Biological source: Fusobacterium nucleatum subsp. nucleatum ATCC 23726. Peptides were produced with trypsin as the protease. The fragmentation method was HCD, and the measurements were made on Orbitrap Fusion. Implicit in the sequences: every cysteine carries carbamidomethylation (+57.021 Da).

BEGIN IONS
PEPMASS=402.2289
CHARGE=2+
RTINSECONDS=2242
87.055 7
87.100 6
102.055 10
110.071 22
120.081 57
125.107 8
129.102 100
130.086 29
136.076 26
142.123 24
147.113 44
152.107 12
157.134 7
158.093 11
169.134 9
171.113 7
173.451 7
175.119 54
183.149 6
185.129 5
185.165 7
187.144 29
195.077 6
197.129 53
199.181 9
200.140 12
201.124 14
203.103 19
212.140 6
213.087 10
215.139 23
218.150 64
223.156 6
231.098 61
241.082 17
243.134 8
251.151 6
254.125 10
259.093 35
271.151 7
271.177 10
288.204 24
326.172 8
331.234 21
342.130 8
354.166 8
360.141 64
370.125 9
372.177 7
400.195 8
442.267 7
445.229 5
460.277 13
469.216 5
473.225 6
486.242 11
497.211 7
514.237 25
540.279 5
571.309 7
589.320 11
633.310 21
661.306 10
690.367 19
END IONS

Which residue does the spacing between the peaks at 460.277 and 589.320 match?
A difference of 129.043 is observed; it matches glutamate (E), residue mass 129.043.

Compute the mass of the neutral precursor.
802.443 Da; that is (m/z − 1.00728) times 2.

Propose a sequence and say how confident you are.
LTEEIAK
Reliability: firm, 99%

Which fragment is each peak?
ion	m/z
y1-H2O	129.102
TEE internal	360.141
y2	218.150
b2-H2O	197.129
y1	147.113
y1-NH3	130.086
a2	187.144
b2	215.139
y3	331.234
y6	690.367
y2-NH3	201.124
y4	460.277
y2-H2O	200.140
y5	589.320
imm. E	102.055
TEE-H2O internal	342.130
b3-H2O	326.172
EEI-H2O internal	354.166
EEI internal	372.177
y5-H2O	571.309
y4-H2O	442.267
b4	473.225
a4	445.229

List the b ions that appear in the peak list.
b2 and b4.

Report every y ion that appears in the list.
y1, y2, y3, y4, y5 and y6.